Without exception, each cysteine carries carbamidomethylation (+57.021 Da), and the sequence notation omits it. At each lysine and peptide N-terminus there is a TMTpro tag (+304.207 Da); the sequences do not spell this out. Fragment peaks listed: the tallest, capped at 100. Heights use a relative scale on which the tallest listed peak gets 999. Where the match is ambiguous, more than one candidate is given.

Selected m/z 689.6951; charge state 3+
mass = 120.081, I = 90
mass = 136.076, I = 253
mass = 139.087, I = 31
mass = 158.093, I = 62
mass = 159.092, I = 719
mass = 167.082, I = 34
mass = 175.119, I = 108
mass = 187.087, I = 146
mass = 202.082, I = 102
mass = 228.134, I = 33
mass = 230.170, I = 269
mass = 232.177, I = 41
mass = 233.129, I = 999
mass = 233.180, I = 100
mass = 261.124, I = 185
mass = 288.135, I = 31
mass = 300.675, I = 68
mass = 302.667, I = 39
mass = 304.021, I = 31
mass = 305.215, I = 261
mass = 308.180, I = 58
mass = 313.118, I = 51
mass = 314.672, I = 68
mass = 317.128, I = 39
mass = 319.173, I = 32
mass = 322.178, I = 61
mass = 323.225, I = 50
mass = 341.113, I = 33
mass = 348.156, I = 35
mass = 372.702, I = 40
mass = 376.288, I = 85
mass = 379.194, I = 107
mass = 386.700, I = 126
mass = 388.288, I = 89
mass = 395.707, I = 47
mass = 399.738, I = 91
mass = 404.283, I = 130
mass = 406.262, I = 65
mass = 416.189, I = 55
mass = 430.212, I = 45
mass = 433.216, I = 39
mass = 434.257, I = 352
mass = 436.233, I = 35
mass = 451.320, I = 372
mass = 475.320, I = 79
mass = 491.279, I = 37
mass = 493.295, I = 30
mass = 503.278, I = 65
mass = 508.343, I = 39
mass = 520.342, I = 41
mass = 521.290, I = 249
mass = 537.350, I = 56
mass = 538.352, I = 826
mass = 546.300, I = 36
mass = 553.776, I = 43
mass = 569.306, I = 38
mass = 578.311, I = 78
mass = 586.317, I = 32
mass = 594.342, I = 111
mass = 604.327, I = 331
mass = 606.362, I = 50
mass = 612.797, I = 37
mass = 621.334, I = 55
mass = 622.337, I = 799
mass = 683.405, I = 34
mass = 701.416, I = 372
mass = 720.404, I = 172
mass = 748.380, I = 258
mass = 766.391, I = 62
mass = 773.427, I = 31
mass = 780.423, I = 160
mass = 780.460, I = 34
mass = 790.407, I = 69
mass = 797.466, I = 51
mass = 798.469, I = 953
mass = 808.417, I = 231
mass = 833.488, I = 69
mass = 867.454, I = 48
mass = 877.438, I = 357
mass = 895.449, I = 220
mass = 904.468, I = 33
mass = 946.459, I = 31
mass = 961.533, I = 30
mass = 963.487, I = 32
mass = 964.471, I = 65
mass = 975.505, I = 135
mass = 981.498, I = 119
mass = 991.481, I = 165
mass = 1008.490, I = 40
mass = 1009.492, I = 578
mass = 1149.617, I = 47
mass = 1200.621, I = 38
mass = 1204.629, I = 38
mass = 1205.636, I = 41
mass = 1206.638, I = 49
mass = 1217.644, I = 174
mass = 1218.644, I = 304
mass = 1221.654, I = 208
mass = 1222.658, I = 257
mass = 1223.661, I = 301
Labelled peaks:
451.320: y1
538.352: y2
701.416: y3
798.469: y4
399.738: y4^2
961.533: y5
434.257: b1
521.290: b2
622.337: b3
808.417: b4
895.449: b5
1009.492: b6
520.342: y2-18
683.405: y3-18
780.460: y4-18
621.334: y8-18^2
503.278: b2-18
604.327: b3-18
790.407: b4-18
877.438: b5-18
991.481: b6-18
406.262: a1
493.295: a2
594.342: a3
780.423: a4
867.454: a5
981.498: a6
202.082: internal SN
233.129: internal PY-28
261.124: internal PY
288.135: internal TW
348.156: internal PYS
136.076: imm Y
159.092: imm W
305.215: intact tag
Top hit: ESTWSNPYPYSK, probability 99%
Formula: C83[13C]14H141N17[15N]4O28
Precursor error: +1.4 ppm
Share of listed intensity explained: 64%
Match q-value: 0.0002
Observed mass: 2066.063 Da
Residues the ladder does not order: none
Likely interfering peptide: VAMNILNSGR [z=2] - y1 175.119, y3 319.173, y4 433.216, b2 475.320, y5 546.300, b3 606.362, b4 720.404, y7 773.427, b5 833.488, y8 904.468, y9 975.505

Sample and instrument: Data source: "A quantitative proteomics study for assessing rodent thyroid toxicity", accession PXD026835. Sample organism: Rattus norvegicus. Sample details: strain: Wistar (RjHan:WI), male; material: liver; fraction: 1. Cleaved with trypsin. Instrument: Q Exactive HF (fragmentation by HCD).